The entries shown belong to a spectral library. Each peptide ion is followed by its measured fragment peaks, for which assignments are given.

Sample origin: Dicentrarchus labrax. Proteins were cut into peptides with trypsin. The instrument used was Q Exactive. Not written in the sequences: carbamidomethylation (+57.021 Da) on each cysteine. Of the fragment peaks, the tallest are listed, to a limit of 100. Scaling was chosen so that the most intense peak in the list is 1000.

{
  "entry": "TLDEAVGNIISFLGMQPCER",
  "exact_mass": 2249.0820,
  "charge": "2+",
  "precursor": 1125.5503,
  "mz_array": [175.1192, 187.1445, 201.0873, 201.1237, 215.1393, 217.0819, 226.1190, 229.1183, 230.1138, 245.0773, 254.1498, 256.0929, 269.1857, 271.1408, 284.1247, 285.1558, 298.1037, 300.1192, 304.1619, 312.1556, 316.1145, 325.1865, 330.1666, 356.2299, 358.1618, 369.1770, 373.1342, 383.1924, 384.2237, 387.1861, 395.1941, 399.1517, 413.2027, 415.1826, 417.1622, 429.1981, 440.2154, 441.1988, 455.2616, 459.2077, 470.2345, 484.2431, 485.2246, 494.2265, 498.2209, 502.2499, 506.2622, 512.2365, 516.2311, 530.2467, 544.2189, 561.2460, 563.2455, 566.2911, 567.2776, 569.2573, 584.2983, 593.2930, 598.3071, 601.3196, 611.3041, 629.3153, 668.3268, 671.2926, 672.2794, 686.3353, 689.3046, 699.3328, 701.3815, 755.3591, 765.3445, 782.3692, 783.3518, 800.3799, 812.4124, 820.3461, 860.3426, 868.4388, 877.3669, 895.4543, 896.4404, 913.4614, 925.4761, 990.4509, 1026.5514, 1137.5203, 1207.5377, 1224.5525, 1337.6368, 1347.6198, 1450.7206, 1511.7704, 1564.7629, 1581.7953, 1603.7804, 1604.7665, 1621.7860, 1720.8579, 1721.8567, 1791.8899],
  "intensity_array": [171, 180, 70, 53, 121, 41, 97, 35, 32, 177, 31, 52, 33, 41, 31, 79, 33, 40, 38, 65, 337, 37, 217, 47, 54, 49, 43, 47, 32, 33, 31, 101, 31, 68, 36, 50, 33, 76, 61, 84, 40, 31, 52, 33, 72, 36, 63, 228, 31, 196, 181, 964, 51, 40, 32, 30, 37, 33, 38, 40, 146, 86, 32, 61, 81, 31, 351, 68, 106, 35, 49, 58, 145, 82, 37, 159, 39, 35, 850, 66, 88, 180, 37, 413, 32, 308, 49, 996, 1000, 35, 250, 35, 228, 59, 32, 72, 860, 188, 216, 60],
  "ion": ["y1", "a2", "int. EA", "int. IS", "b2", "int. DE-CO", "int. QP", "int. LD", "", "int. DE", "", "", "", "int. VGN", "", "int. GNI", "int. DEA-H2O", "", "y2", "b3-H2O", "int. DEA", "", "b3", "", "int. LDE", "", "", "", "int. VGNI", "", "", "", "", "int. DEAV", "", "int. LDEA", "", "b4-H2O", "", "b4", "", "", "", "", "", "a5", "", "b5-H2O", "", "b5", "y4-NH3", "y4", "", "", "", "", "", "", "", "a6", "b6-H2O", "b6", "b7-H2O", "y5-H2O", "y5-NH3", "b7", "y5", "", "", "", "", "b8-H2O", "b8-NH3", "b8", "", "y6", "y7-NH3", "", "y7", "b9-H2O", "", "b9", "", "y8", "b10", "y9", "", "y10", "y11", "", "y12", "", "y13", "", "y14-H2O", "y14-NH3", "y14", "y15", "y15 13C", "y16"]
}
Estimated confidence: 99%

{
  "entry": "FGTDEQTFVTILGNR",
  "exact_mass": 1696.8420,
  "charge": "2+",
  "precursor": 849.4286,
  "mz_array": [120.0809, 129.1023, 130.0654, 133.0430, 136.0758, 144.5632, 147.1129, 157.1334, 159.0765, 171.1491, 173.1292, 175.1189, 184.1078, 185.0924, 185.1647, 187.6397, 197.1287, 199.0701, 199.1082, 203.0660, 205.0965, 213.0869, 214.1550, 215.1386, 217.0825, 222.2968, 225.1236, 241.0818, 242.1495, 288.2028, 298.1401, 316.1498, 328.1501, 346.1836, 444.2112, 459.2669, 470.0313, 562.1962, 572.2952, 572.3505, 637.3203, 654.2810, 660.7592, 673.3962, 685.3761, 725.3700, 772.4685, 787.0705, 821.4014, 822.4042, 919.5350, 971.4163, 1020.5826, 1021.5878, 1024.4540, 1101.5791, 1139.4996, 1140.4966, 1141.4833, 1148.6459, 1149.6449, 1253.5756, 1752.4023],
  "intensity_array": [1000, 484, 236, 261, 560, 128, 234, 138, 187, 171, 122, 742, 211, 143, 171, 123, 190, 178, 141, 142, 174, 229, 143, 138, 191, 130, 206, 181, 427, 718, 391, 188, 202, 477, 168, 389, 142, 158, 236, 214, 156, 154, 136, 755, 144, 147, 421, 206, 165, 191, 516, 149, 400, 410, 152, 165, 293, 493, 220, 374, 408, 303, 194],
  "ion": ["Imm-F", "", "", "", "", "", "", "", "", "", "", "y1", "", "", "", "", "", "", "", "", "b2", "", "", "", "", "", "", "", "", "", "", "", "", "y3", "", "y4", "", "", "", "y5", "", "", "", "y6", "", "", "y7", "", "", "", "y8", "", "y9", "y9 13C", "", "", "", "", "", "y10", "y10 13C", "", ""]
}
Estimated confidence: 99%

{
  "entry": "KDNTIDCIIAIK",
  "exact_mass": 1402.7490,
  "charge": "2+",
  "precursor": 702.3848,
  "mz_array": [101.0713, 101.1076, 110.0716, 120.0809, 127.0866, 129.0977, 129.1022, 130.0500, 130.0652, 130.0863, 133.0427, 136.0757, 143.1176, 147.1126, 157.1336, 159.0765, 159.0914, 175.1188, 180.1016, 183.1123, 183.1486, 187.0712, 196.7655, 199.1080, 209.0914, 215.1387, 216.0977, 219.0793, 226.1182, 227.1021, 235.1439, 237.1228, 237.1339, 242.0772, 244.1286, 249.1234, 260.1968, 261.1263, 262.0852, 263.1389, 267.1482, 283.3459, 298.1392, 304.1612, 331.2338, 334.1390, 341.1453, 345.1759, 357.2487, 358.1702, 361.1530, 375.1691, 389.1481, 441.2079, 442.7303, 444.3170, 446.2422, 457.2084, 474.2368, 502.2301, 502.2992, 537.7691, 540.2392, 544.3071, 572.3024, 573.2673, 601.3644, 629.3234, 684.3459, 686.3522, 687.3295, 693.3752, 717.4304, 736.3599, 738.4230, 742.4492, 759.3937, 787.0803, 815.3864, 816.3872, 823.3938, 832.4630, 847.3598, 860.4477, 901.4901, 924.4413, 928.4700, 929.4727, 942.4324, 943.4116, 945.4268, 945.5385, 960.4443, 1028.5388, 1046.5865, 1073.5248, 1144.5579, 1160.6300, 1275.6511, 1297.6224],
  "intensity_array": [104, 83, 195, 591, 53, 71, 1000, 53, 52, 352, 82, 280, 54, 912, 86, 58, 53, 233, 244, 78, 52, 65, 54, 67, 116, 58, 89, 102, 115, 113, 112, 159, 82, 57, 117, 58, 252, 198, 90, 77, 56, 71, 57, 233, 394, 77, 64, 63, 147, 60, 94, 138, 148, 95, 74, 164, 55, 49, 79, 80, 63, 69, 59, 54, 103, 93, 66, 125, 61, 62, 143, 74, 137, 75, 97, 63, 56, 87, 143, 161, 109, 243, 195, 71, 54, 101, 167, 181, 57, 72, 53, 131, 261, 52, 73, 84, 238, 103, 132, 50],
  "ion": ["", "a1", "", "", "", "", "y1-H2O", "", "", "y1-NH3", "Imm-C(cam)", "", "", "y1", "", "", "", "", "", "", "", "", "", "", "", "", "", "", "b2-H2O", "b2-NH3", "", "", "", "", "b2", "", "y2", "", "", "", "", "", "", "", "y3", "", "b3-NH3", "", "", "b3", "", "", "int. IDC", "b4-H2O", "", "y4", "", "", "", "int. IDCI", "", "", "", "a5", "b5", "", "", "b11++", "", "", "b6", "p-H2O++", "y6", "", "", "", "", "", "", "", "", "y7", "b7", "", "", "", "", "", "b8-H2O", "b8-NH3", "", "y8", "b8", "", "y9", "b9", "b10", "y10", "y11", ""]
}
Estimated confidence: 99%

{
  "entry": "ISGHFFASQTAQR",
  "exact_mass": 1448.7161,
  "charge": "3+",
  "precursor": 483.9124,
  "mz_array": [101.0714, 102.0554, 104.0533, 105.0664, 110.0716, 112.0872, 116.0709, 120.0810, 127.0505, 129.1023, 130.0862, 136.0755, 138.0661, 147.1127, 155.0453, 158.0924, 159.0764, 167.0928, 171.0762, 172.0717, 173.1284, 175.1189, 185.0920, 185.1647, 191.1179, 195.0876, 198.0872, 200.1027, 201.1232, 216.0976, 216.1345, 219.1493, 226.1183, 230.0771, 234.1444, 235.1078, 247.1441, 257.1395, 263.1029, 264.1084, 269.0884, 269.1239, 270.0723, 282.1198, 283.1437, 285.1339, 286.1507, 287.0984, 293.1583, 295.1441, 303.1776, 331.1761, 335.1923, 342.1556, 357.1872, 362.1705, 367.2083, 371.1346, 374.2144, 389.1449, 395.2042, 401.1924, 417.1399, 429.1874, 434.2608, 460.2519, 470.2026, 475.2303, 475.2621, 514.2764, 529.2770, 533.3294, 542.2713, 548.2617, 559.3196, 568.2844, 576.2567, 585.3107, 586.2941, 603.3191, 616.2668, 647.2925, 655.3139, 672.3397, 673.3289, 680.3978, 689.3396, 690.3516, 706.3858, 744.3718, 745.3097, 760.3763, 761.3866, 795.4218, 830.4003, 890.4435, 908.4578, 1037.5121, 1038.5001, 1055.5220],
  "intensity_array": [359, 75, 104, 96, 735, 57, 54, 1000, 213, 327, 220, 240, 62, 354, 233, 106, 62, 91, 72, 356, 133, 500, 101, 139, 70, 114, 54, 55, 144, 82, 84, 65, 71, 82, 304, 84, 68, 85, 89, 121, 59, 96, 159, 454, 74, 115, 107, 216, 60, 55, 177, 122, 560, 105, 72, 134, 88, 182, 543, 399, 103, 154, 136, 234, 439, 93, 62, 62, 777, 103, 59, 467, 137, 62, 64, 87, 166, 83, 193, 204, 96, 270, 86, 132, 102, 234, 128, 310, 61, 71, 75, 117, 220, 236, 61, 88, 174, 74, 60, 119],
  "ion": ["Imm-Q", "", "", "", "Imm-H", "Imm-R-NH3", "", "Imm-F", "", "", "", "", "", "", "", "y1-NH3", "", "", "", "", "a2", "y1", "", "", "", "", "", "", "b2", "", "", "", "", "", "", "", "", "", "", "int. SGH-H2O", "", "", "", "int. SGH", "", "", "y2-NH3", "", "y5-H2O++", "", "y2", "", "", "int. GHF", "y3-NH3", "", "a4", "", "y3", "", "b4", "", "", "int. SGHF", "", "", "", "", "y4", "a5", "", "", "b5", "", "", "", "", "y5-H2O", "y5-NH3", "y5", "", "", "", "y6-H2O", "y6-NH3", "", "b6", "y6", "", "", "", "b7", "y7", "", "", "y8-H2O", "y8", "y9-H2O", "y9-NH3", "y9"]
}
Estimated confidence: 99%

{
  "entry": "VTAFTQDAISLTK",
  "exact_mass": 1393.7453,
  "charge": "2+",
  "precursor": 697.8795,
  "mz_array": [100.5414, 101.0713, 104.0532, 108.5322, 110.0715, 112.0761, 116.8430, 118.4694, 120.0810, 128.1071, 129.1023, 130.0863, 136.0757, 138.0549, 141.1018, 144.5656, 145.0971, 147.1127, 147.7668, 155.0813, 155.1172, 157.0971, 164.0439, 169.0969, 171.1124, 172.0717, 173.0918, 173.1284, 175.1191, 175.7154, 176.1066, 183.1127, 185.0921, 185.1282, 185.1648, 191.1176, 193.4898, 194.5800, 196.7694, 198.1428, 199.1800, 200.1387, 201.1234, 214.4639, 217.1366, 219.1125, 221.1281, 228.1344, 230.1136, 231.1123, 244.0925, 244.1646, 248.1603, 249.1231, 254.1498, 271.1386, 272.1599, 276.1555, 283.3481, 284.1244, 287.5680, 297.1559, 317.5811, 320.1602, 329.1926, 352.9216, 356.1931, 369.2242, 391.2335, 430.2682, 448.2752, 480.7556, 493.2452, 501.2798, 528.3225, 530.6589, 561.3603, 600.3452, 632.3959, 713.4282, 745.3566, 747.4247, 826.5074, 858.4547, 860.4331, 875.4783, 940.5584, 976.5275, 1096.6442, 1123.5885, 1194.6321, 1256.2363],
  "intensity_array": [81, 207, 186, 86, 241, 105, 78, 104, 1000, 298, 360, 374, 383, 179, 121, 92, 162, 375, 86, 193, 137, 87, 110, 153, 135, 103, 158, 896, 230, 103, 95, 979, 148, 98, 331, 356, 87, 115, 149, 85, 126, 114, 580, 101, 163, 174, 129, 208, 96, 100, 94, 107, 417, 215, 962, 164, 136, 148, 118, 116, 89, 113, 94, 173, 156, 115, 128, 761, 106, 115, 586, 119, 109, 140, 93, 94, 180, 298, 292, 472, 105, 411, 115, 274, 111, 355, 442, 568, 135, 223, 325, 130],
  "ion": ["", "Imm-Q", "", "", "", "", "", "", "Imm-F", "", "y1-H2O", "y1-NH3", "", "", "", "", "int. TA-CO", "y1", "", "int. TA-H2O", "", "", "", "", "", "", "int. TA", "a2", "", "", "", "b2-H2O", "", "int. AI", "", "int. AF-CO", "", "", "", "", "", "", "b2", "", "", "int. AF", "int. FT-CO", "", "int. TQ", "int. FT-H2O", "int. QD", "a3", "y2", "int. FT", "b3-H2O", "", "b3", "", "", "", "", "", "", "int. TAF", "", "", "", "", "", "y4-H2O", "y4", "", "", "", "", "", "y5", "", "y6", "", "b7-H2O", "y7", "", "y8-NH3", "", "y8", "", "y9", "", "y10", "y11", ""]
}
Estimated confidence: 99%